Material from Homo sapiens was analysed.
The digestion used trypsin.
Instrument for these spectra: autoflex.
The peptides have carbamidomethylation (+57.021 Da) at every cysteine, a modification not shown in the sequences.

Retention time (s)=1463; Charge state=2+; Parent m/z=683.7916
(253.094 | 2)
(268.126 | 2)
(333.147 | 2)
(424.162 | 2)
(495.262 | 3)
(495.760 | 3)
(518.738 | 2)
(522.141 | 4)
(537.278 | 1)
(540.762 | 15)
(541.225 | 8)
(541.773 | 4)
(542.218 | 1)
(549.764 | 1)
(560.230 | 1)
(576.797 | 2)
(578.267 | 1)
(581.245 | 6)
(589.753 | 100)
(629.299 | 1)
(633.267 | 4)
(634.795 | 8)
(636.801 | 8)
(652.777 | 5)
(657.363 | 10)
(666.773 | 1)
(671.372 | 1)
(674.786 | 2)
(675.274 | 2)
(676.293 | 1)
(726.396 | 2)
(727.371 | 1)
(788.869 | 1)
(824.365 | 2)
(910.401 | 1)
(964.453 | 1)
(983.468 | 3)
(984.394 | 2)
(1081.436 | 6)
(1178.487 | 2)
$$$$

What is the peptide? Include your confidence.
TSPPCS[+79.9663]PANLSR
Probability: 98%
Alternative assignments: none close

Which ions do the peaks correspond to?
m/z 268.126: b3-H2O
m/z 522.141: int PPCS[+79.9663]
m/z 540.762: y10-H3PO4++
m/z 541.225: y9++
m/z 581.245: y10-NH3++
m/z 589.753: y10++
m/z 633.267: y11++
m/z 634.795: precursor-H3PO4++
m/z 657.363: y6
m/z 674.786: precursor-H2O++
m/z 675.274: precursor-NH3++
m/z 726.396: y7-H3PO4
m/z 824.365: y7
m/z 983.468: y9-H3PO4
m/z 984.394: y8
m/z 1081.436: y9
m/z 1178.487: y10

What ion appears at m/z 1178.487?
m/z 1178.487 is due to y10, that is, the last 10 residues (PPCSPANLSR), charge 1+.

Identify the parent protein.
Choline-phosphate cytidylyltransferase A (PCYT1A, P49585), residues 342 to 353.

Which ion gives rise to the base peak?
mz=589.753; ion=y10++; description=the last 10 residues (PPCSPANLSR), charge 2+